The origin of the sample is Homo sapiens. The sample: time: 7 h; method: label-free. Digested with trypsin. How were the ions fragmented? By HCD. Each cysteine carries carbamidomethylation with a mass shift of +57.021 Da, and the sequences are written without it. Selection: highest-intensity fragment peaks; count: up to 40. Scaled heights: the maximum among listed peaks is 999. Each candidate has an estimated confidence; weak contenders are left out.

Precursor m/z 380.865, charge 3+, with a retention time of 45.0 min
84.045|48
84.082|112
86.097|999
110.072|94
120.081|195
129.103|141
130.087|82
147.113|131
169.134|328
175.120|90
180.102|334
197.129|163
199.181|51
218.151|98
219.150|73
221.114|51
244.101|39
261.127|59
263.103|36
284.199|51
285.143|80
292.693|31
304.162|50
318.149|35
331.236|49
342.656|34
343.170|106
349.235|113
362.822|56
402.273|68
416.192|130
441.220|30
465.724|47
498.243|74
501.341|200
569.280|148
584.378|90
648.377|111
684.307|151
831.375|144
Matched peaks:
175.120 y1 +R
304.162 y2 +E
441.220 y3 +H
221.114 y3++
498.243 y4 +G
569.280 y5 +A
285.143 y5++
684.307 y6 +D
342.656 y6++
831.375 y7 +F
416.192 y7++
465.724 y8++ +V
343.170 y9+++ +P
169.134 int PV-CO
197.129 int PV
263.103 int FD
84.045 imm(E-H2O)
86.097 imm(L/I)
110.072 imm(H)
120.081 imm(F)
Top hit: IPVFDAGHER (prob. 99%)
Modifications: none | Monoisotopic mass: 1139.5724 Da | Organism: Homo sapiens
Probable second peptide in the scan: LM(ox)VALAK (2+, m/z 381.23): y1 147.113, y2 218.151, b2 261.127, y3 331.236, y4 402.273, y5 501.341, y6 648.377